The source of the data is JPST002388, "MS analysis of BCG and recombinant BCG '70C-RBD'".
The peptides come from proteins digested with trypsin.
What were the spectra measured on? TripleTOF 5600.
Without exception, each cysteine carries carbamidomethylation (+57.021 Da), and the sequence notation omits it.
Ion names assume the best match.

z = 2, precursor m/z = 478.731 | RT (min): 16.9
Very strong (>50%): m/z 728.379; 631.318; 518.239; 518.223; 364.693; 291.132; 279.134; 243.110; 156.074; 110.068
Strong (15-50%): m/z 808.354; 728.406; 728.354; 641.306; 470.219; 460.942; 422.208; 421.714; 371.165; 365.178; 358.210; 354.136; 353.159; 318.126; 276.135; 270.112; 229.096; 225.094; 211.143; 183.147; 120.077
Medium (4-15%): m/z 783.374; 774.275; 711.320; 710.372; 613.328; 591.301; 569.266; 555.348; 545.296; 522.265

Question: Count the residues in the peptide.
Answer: A total of 9 residues.

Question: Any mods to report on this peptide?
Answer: No reportable modification.

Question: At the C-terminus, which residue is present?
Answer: H, that is, histidine.

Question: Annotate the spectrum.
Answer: 518.24 is y4, 728.38 is y6, 364.69 is y6^2, 156.07 is y1, 243.11 is y2, 631.32 is y5, 371.17 is y3, 354.14 is y3-17, 470.22 is parent-17^2, 422.21 is b5-17, 229.10 is b3, 276.14 is internal FQ, 353.16 is y3-18, 421.71 is y7^2, 710.37 is y6-18, 569.27 is b6-17, 783.37 is b8-18

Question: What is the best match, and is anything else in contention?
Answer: GGNPLFQSH (secure)

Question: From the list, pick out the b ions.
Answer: b3.